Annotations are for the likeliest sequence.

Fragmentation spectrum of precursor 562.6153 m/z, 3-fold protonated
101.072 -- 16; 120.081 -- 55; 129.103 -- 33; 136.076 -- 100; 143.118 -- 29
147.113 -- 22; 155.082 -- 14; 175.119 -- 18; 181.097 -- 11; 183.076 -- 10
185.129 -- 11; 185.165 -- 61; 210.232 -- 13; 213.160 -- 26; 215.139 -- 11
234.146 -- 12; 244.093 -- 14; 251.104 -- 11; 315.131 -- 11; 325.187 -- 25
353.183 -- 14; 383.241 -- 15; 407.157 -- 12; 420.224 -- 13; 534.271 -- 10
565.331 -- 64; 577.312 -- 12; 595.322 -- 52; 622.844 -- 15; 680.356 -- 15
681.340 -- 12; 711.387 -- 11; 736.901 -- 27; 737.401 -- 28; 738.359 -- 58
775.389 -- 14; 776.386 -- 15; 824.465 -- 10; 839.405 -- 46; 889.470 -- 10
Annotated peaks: 147.113 is y1, 383.241 is y3, 595.322 is y5, 129.103 is y1-H2O, 183.076 is b2-H2O, 353.183 is b4-H2O, 120.081 is Imm-F
Proposed peptide: EAGIVGMGGATFPN[+0.9840]HVK
Conf.: 0.60

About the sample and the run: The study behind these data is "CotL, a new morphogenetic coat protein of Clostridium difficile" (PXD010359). The biological source of the sample is Clostridioides difficile 630. The sample: strain: 630; material: spores; extract: total spore proteins, urea 8 M. Digested with trypsin. Run on Q Exactive HF, fragmented with HCD.